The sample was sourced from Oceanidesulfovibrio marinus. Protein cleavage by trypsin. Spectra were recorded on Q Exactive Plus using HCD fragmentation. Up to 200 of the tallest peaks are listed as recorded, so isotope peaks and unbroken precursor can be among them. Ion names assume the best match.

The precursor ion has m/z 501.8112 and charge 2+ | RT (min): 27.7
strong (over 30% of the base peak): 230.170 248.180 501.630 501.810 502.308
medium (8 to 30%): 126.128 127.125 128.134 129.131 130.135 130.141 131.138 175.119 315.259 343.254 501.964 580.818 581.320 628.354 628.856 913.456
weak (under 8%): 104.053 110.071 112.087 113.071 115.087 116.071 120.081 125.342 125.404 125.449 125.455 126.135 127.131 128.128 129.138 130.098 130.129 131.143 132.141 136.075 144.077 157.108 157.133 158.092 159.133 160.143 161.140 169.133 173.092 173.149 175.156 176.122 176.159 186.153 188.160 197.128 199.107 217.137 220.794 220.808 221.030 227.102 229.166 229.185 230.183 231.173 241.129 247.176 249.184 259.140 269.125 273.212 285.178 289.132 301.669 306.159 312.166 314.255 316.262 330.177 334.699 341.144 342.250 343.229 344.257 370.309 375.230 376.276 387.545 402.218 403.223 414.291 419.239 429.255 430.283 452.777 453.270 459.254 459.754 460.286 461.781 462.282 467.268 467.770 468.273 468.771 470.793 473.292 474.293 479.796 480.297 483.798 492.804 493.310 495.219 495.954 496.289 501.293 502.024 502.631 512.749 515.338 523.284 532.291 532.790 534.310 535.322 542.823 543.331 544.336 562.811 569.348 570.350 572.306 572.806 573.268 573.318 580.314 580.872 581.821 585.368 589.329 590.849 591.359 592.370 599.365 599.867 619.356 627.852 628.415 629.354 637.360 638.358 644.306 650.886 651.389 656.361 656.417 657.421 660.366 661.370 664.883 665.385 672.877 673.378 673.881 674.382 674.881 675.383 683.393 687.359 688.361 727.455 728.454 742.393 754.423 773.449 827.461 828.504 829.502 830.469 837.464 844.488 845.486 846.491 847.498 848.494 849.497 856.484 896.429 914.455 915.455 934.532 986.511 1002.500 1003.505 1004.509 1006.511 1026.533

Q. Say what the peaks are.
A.
mz,ion
175.119,y_1 +R
460.286,y_4 +LAT
589.329,y_5 +E
660.366,y_6 +A
343.254,b_1 +[TMT6plex]-L
414.291,b_2 +A
543.331,b_3 +E
656.417,b_4 +L
727.455,b_5 +A
828.504,b_6 +T
157.108,y_1-H2O
158.092,y_1-NH3
259.140,y_2-NH3
330.177,y_3-NH3
572.306,y_5-NH3
315.259,a_1
515.338,a_3
492.804,p-H2O++
501.810,p++
112.087,imm. R-NH3
230.170,tag ion
126.128,reporter ion
126.135,reporter ion
127.125,reporter ion
127.131,reporter ion
128.128,reporter ion
128.134,reporter ion
129.131,reporter ion
129.138,reporter ion
130.129,reporter ion
130.135,reporter ion
130.141,reporter ion
131.138,reporter ion
131.143,reporter ion
132.141,reporter ion isotope
176.122,y_1 isotope
231.173,tag ion isotope
316.262,a_1 isotope
344.257,b_1 isotope
493.310,p-H2O++ isotope
502.308,p++ isotope
544.336,b_3 isotope
657.421,b_4 isotope
661.370,y_6 isotope
728.454,b_5 isotope
829.502,b_6 isotope

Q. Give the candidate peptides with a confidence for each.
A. [TMT6plex]-LAELATR
Probability correct: 98%

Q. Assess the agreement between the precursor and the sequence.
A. Error +0.6 ppm vs. calculated m/z 501.8109.

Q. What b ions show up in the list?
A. b1, b2, b3, b4, b5 and b6.